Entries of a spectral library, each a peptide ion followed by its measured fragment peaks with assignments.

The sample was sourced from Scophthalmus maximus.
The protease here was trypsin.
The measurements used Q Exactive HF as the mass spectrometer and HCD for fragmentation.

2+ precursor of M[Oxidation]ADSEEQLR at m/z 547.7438
110.071/31,127.087/20,129.102/66,130.086/19,147.113/45,
155.082/13 (b_2-CH4SO),158.093/14 (y_1-NH3),175.119/100 (y_1),191.085/62 (a_2),219.080/32 (b_2),
232.141/17,234.145/13,288.205/12 (y_2),304.160/28,319.174/18,
401.178/17,416.264/21 (y_3),447.726/33,479.216/24,507.234/12,
515.263/25,515.744/74 (prec-CH4SO++),529.293/60,530.281/72,538.755/16,
539.234/22 (prec-NH3++),545.303/34 (y_4),674.351/28 (y_5),710.364/16,751.367/19,
761.378/68 (y_6),797.399/18,876.409/94 (y_7),880.400/34,894.440/15,
947.438/43 (y_8),948.454/17,957.426/64,958.443/17,981.457/15
Assignment confidence: 0.99

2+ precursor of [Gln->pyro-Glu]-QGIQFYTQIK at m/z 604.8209
110.071/22,120.081/46 (F immonium),129.102/31 (y_1-H2O),130.086/14 (y_1-NH3),136.076/36 (Y immonium),
143.118/10,147.113/39 (y_1),175.119/11,186.124/23,199.181/8,
201.123/15,214.118/12,223.155/10,230.115/12 (internal TQ),242.150/24 (internal IQ),
244.094/17,254.150/62 (a_3),260.198/19 (y_2),282.145/37 (b_3),299.172/32 (internal GIQ),
329.183/10,371.229/9 (y_3-NH3),382.208/10 (a_4),388.256/12 (y_3),410.203/60 (b_4),
455.245/31 (y_7-H2O++),489.303/54 (y_4),557.269/28 (b_5),591.313/13,634.355/10 (y_5-H2O),
652.366/88 (y_5),668.373/18,704.392/17,782.421/13,799.435/100 (y_6),
847.429/16,851.460/32,910.468/34 (y_7-NH3),927.497/14 (y_7),994.510/9
Assignment confidence: 0.99

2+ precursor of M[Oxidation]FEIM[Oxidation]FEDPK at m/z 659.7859
110.071/21,120.081/37 (F immonium),129.102/42 (y_1-H2O),136.076/19,147.113/24 (y_1),
159.092/40,175.120/18,185.165/23,200.139/52,207.113/75,
217.134/21,235.107/28,244.165/100 (y_2),245.129/18,267.116/35 (a_2),
284.103/19,295.109/22 (b_2),301.130/37,369.227/35,414.216/20,
424.153/30 (b_3),545.776/32,587.304/19,603.336/43,663.341/44,
728.889/47,732.381/24,782.336/17 (y_6),791.402/52,845.465/30,
846.426/38,895.423/17 (y_7),904.487/46,958.541/26,993.486/19,
1017.568/30,1018.554/20,1024.461/23 (y_8),1090.545/34,1131.610/16
Assignment confidence: 0.99

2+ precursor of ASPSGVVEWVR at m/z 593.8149
120.081/3,131.081/9 (a_2),132.081/3,136.075/3,157.097/12 (internal GV),
159.076/8 (b_2),167.081/3 (internal SP-H2O),175.119/8 (y_1),177.102/23,185.092/19 (internal SP),
224.104/3 (internal PSG-H2O),242.114/6 (internal PSG),283.141/3,288.203/12,313.187/12,
341.182/13 (internal PSGV),440.249/4 (internal PSGVV),460.267/8 (y_3),492.267/14,498.269/7,
499.251/3 (b_6),505.770/4 (y_9-H2O++),514.780/100 (y_9++),558.297/4 (y_10++),571.803/3,
585.313/3,588.310/5,589.310/16 (y_4),688.378/45 (y_5),696.326/4,
701.390/6,787.444/9 (y_6),829.463/3,844.466/42 (y_7),886.475/15,
913.494/3 (y_8-H2O),931.500/55 (y_8),941.484/9,983.530/19,1028.553/23 (y_9)
Assignment confidence: 0.99